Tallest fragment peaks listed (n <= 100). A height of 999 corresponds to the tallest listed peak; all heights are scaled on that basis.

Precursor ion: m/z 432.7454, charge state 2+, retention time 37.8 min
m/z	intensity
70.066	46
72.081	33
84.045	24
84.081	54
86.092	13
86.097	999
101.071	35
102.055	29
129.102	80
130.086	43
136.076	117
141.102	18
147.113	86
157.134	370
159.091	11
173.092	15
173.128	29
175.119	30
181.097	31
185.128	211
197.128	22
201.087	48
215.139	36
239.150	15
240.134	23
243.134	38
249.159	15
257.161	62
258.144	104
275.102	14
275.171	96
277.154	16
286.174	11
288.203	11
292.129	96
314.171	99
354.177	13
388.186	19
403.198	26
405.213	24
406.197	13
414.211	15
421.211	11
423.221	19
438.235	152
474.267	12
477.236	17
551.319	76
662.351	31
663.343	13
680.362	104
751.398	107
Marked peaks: 147.11 -> y1 +K | 275.17 -> y2 +Q | 438.24 -> y3 +Y | 551.32 -> y4 +I | 680.36 -> y5 +E | 751.40 -> y6 +A | 185.13 -> b2 +LA | 314.17 -> b3 +E | 129.10 -> y1-H2O | 130.09 -> y1-NH3 | 257.16 -> y2-H2O | 258.14 -> y2-NH3 | 421.21 -> y3-NH3 | 662.35 -> y5-H2O | 157.13 -> a2 | 286.17 -> a3 | 173.09 -> internal AE-CO | 201.09 -> internal AE | 215.14 -> internal EI-CO | 243.13 -> internal EI | 249.16 -> internal IY-CO | 277.15 -> internal IY | 292.13 -> internal YQ | 388.19 -> internal EIY-H2O | 405.21 -> internal IYQ | 406.20 -> internal EIY | 477.24 -> internal AEIY | 84.05 -> imm E-H2O | 84.08 -> imm K-NH3 | 86.10 -> imm L/I | 101.07 -> imm Q | 102.06 -> imm E | 136.08 -> imm Y
Top candidate: LAEIYQK - 0.99
PTMs: none
Mass error: +1.1 ppm
Bond coverage: 6 of 6
Protein: Thioredoxin family protein (PBR_1467, D8DTI3)

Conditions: Taxon: Segatella baroniae B14. Conditions of this sample: strain: B14; material: cells; medium: M2-B. Peptides were generated by digestion with trypsin. The peptide ions were fragmented by HCD; the mass spectrometer was Q Exactive HF.